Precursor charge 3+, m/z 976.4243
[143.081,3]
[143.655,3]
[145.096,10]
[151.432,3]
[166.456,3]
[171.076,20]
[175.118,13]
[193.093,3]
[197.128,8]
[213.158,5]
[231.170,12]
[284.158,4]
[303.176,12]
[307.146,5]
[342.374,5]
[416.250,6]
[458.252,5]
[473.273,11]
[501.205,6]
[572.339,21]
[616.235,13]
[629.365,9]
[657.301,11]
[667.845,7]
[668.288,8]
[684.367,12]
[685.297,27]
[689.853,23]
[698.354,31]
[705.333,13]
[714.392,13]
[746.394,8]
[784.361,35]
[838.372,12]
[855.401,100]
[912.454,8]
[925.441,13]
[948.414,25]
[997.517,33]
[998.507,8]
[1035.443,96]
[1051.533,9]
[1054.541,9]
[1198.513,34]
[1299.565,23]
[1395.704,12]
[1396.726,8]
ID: [+57.0215]-SPC[+57.0215]PSVVAPVC[+57.0215]GSDASTYSNEC[+57.0215]ELQR (0.35)
Ions assigned: y1 (175.118) | internal PV (197.128) | internal PSV (284.158) | y2 (303.176) | internal PVC[+57.0215]GSD (616.235) | a6 (657.301) | b6 (685.297) | y5 (705.333) | b7 (784.361) | b8 (855.401) | y7 (948.414) | y8 (1035.443) | b10 (1051.533) | y9 (1198.513) | y10 (1299.565)

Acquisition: Sample organism: Homo sapiens. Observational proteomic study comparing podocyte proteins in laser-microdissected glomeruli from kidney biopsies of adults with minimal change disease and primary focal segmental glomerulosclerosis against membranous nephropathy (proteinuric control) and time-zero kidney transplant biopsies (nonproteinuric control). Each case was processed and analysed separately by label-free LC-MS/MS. Sample details: material: kidney glomeruli (laser-microdissected, FFPE biopsy); clinical group: control (time zero kidney transplant). Enzyme: trypsin. The experiment used Q Exactive as its mass spectrometer.